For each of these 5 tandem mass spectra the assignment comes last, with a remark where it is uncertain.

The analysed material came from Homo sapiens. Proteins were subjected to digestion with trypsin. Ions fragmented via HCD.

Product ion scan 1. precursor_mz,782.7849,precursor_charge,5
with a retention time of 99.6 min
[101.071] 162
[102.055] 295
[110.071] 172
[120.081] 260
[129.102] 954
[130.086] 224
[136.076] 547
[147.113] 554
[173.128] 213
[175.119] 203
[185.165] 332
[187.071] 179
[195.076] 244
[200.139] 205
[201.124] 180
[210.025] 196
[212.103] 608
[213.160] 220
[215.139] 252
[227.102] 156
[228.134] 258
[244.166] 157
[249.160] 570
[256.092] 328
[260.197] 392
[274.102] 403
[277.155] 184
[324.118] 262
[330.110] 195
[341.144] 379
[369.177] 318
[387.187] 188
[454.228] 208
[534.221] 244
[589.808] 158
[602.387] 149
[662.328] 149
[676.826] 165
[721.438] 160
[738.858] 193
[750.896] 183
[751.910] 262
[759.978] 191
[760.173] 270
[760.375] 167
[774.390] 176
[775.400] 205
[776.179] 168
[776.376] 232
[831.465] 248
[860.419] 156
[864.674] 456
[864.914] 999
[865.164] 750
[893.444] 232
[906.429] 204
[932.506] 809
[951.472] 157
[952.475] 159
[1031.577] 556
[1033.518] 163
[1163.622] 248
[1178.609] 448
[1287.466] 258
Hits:
* NPELPNAAQAQKEEQLKIDEAESLNDEELEEKEK picked at isotope +1	possible
Neutral mass: 3908.888 Da (M+1 peak)
Assigned peaks: imm(Q) 101.071; imm(E) 102.055; y1-H2O 129.102; y1-NH3 130.086; y1 147.113; b2-NH3 195.076; b2 212.103; b3-NH3 324.118; b3 341.144; b4 454.228; y5 662.328

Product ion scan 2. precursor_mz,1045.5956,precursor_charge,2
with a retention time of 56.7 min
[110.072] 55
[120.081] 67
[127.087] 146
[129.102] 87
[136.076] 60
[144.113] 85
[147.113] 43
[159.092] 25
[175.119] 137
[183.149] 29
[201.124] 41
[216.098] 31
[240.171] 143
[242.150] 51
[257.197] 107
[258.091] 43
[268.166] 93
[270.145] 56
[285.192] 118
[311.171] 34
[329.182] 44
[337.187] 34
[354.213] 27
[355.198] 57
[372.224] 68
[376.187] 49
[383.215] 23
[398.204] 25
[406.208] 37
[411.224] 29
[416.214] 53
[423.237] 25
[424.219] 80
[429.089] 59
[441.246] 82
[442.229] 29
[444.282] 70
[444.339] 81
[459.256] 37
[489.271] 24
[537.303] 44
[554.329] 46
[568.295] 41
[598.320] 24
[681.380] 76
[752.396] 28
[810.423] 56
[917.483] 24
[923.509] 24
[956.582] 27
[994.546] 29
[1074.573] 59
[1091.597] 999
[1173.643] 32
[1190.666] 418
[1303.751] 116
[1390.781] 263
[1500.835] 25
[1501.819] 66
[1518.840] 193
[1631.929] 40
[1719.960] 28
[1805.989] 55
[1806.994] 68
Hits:
* [+43.0058]-KISSIQSIVPALEIANAHR	confident
Monoisotopic mass: 2089.1644 Da
Error: +5.9 ppm
Explained intensity: 74%
Organism: Homo sapiens
Neutral mass: 2089.177 Da
Assigned peaks: imm(H) 110.072; a1 144.113; y1 175.119; int(IS) 201.124; int(QS) 216.098; int(IQ) 242.150; a2 257.197; b2-NH3 268.166; b2 285.192; int(SIQ-H2O) 311.171; int(SIQ) 329.182; b3-H2O 354.213; b3-NH3 355.198; b3 372.224; y3 383.215; int(PALE) 411.224; int(SSIQ) 416.214; b4-H2O 441.246; b4-NH3 442.229; b4 459.256; b5-H2O 554.329; y5 568.295; y6 681.380; y7 810.423; y8 923.509; y9 994.546; y10-NH3 1074.573; y10 1091.597; y11-NH3 1173.643; y11 1190.666; y12 1303.751; y13 1390.781; y14-H2O 1500.835; y14-NH3 1501.819; y14 1518.840; y15 1631.929; y17 1805.989; y17 M+1 1806.994

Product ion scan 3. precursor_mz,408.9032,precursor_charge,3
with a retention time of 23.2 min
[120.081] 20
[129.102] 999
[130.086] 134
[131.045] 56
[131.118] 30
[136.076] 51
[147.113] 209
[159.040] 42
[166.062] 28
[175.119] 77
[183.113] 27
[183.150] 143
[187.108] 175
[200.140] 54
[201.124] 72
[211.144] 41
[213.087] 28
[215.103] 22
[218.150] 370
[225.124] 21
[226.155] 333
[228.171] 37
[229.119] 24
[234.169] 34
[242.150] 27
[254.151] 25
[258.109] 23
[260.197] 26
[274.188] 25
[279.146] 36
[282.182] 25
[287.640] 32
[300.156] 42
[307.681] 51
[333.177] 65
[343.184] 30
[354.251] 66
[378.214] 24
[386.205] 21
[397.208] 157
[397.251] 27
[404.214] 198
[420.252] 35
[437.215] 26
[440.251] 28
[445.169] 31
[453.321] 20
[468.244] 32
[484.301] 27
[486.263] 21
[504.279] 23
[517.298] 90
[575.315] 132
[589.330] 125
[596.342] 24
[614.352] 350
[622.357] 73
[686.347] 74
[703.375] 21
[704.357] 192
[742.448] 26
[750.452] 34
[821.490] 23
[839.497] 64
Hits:
* [+43.0058]-DVKPKPIADAK	confident
Monoisotopic mass: 1223.6874 Da
Error: +0.3 ppm
Explained intensity: 62%
Organism: Homo sapiens
Neutral mass: 1223.688 Da
Assigned peaks: y1-H2O 129.102; y1-NH3 130.086; a1 131.045; y1 147.113; b1 159.040; y2-H2O 200.140; y2-NH3 201.124; y2 218.150; b2 258.109; int(PIA) 282.182; int(IAD) 300.156; y6++ 307.681; y3 333.177; int(KPK) 354.251; b3 386.205; int(PIAD) 397.208; y4 404.214; y8++ 420.252; int(VKPK) 453.321; int(PIADA) 468.244; y9++ 484.301; b9++ 504.279; y5 517.298; y6-H2O 596.342; y6 614.352; int(PKPIAD) 622.357; y7 742.448; b7 821.490; y8 839.497

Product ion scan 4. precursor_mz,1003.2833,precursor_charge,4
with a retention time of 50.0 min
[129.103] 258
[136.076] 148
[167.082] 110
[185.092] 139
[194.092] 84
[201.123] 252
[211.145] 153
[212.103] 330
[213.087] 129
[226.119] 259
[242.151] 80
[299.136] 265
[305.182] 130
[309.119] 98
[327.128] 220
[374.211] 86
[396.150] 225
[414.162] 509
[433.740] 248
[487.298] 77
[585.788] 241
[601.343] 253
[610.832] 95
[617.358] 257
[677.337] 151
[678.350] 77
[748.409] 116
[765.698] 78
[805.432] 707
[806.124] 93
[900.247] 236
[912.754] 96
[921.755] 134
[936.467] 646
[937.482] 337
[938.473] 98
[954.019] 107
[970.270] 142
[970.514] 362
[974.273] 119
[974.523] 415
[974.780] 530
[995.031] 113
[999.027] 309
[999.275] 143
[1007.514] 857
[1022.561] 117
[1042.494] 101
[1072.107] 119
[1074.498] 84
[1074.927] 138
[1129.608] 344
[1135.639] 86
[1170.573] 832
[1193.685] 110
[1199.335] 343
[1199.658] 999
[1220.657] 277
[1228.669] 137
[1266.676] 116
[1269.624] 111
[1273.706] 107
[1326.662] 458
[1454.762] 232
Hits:
* DPNSPLYSVKSFEELRLKPQLLQGVYAMGFNRPSK picked at isotope +1	probable
Monoisotopic mass: 4008.0931 Da
Explained intensity: 59%
Neutral mass: 4009.104 Da (M+1 peak)
Assigned peaks: y1-H2O 129.103; imm(Y) 136.076; a2 185.092; int(PL) 211.145; int(PN) 212.103; b2 213.087; int(PQ) 226.119; int(QL) 242.151; a3 299.136; b3-H2O 309.119; b3 327.128; b4-H2O 396.150; b4 414.162; y4 487.298; y10++ 585.788; y5 601.343; y6 748.409; y7 805.432; y21+++ 806.124; y8 936.467; y34++++ 974.273; y34++++ M+1 974.523; y34++++ M+2 974.780; y9 1007.514; y28+++ 1074.927; y10 1170.573; y31+++ 1199.335; y11 1269.624; y12 1326.662; y25++ 1454.762

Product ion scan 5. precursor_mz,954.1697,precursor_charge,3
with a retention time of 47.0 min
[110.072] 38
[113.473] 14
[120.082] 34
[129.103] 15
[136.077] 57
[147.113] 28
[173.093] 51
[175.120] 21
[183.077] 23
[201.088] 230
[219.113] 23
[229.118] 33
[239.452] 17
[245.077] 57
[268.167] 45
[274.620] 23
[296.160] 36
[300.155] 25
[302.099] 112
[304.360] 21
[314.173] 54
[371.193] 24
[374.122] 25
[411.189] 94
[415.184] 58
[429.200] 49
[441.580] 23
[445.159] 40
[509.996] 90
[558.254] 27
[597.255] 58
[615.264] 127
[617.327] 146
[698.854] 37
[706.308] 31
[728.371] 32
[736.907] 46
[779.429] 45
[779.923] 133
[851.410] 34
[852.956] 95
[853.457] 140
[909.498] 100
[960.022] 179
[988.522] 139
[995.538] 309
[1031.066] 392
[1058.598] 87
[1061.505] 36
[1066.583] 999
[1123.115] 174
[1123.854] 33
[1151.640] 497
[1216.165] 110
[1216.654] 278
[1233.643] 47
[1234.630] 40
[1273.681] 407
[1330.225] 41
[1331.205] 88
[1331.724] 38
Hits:
* EAIDEGIAAATIFSPSRDVVVSQSQLR picked at isotope +1	probable
Monoisotopic mass: 2858.4774 Da
Explained intensity: 73%
Organism: Homo sapiens
Neutral mass: 2859.487 Da (M+1 peak)
Assigned peaks: imm(F) 120.082; a2 173.093; y1 175.120; b2-H2O 183.077; b2 201.088; int(ID) 229.118; int(DE) 245.077; b3-H2O 296.160; int(AID) 300.155; int(DEG) 302.099; b3 314.173; int(EGIA) 371.193; b4-H2O 411.189; int(IDEG) 415.184; b4 429.200; b5 558.254; b6-H2O 597.255; b6 615.264; y14++ 779.429; y15++ 852.956; y15++ M+1 853.457; y16++ 909.498; y17++ 960.022; y18++ 995.538; y19++ 1031.066; y20++ 1066.583; y21++ 1123.115; y22++ 1151.640; y23++ 1216.165; y24++ 1273.681; y25++ 1330.225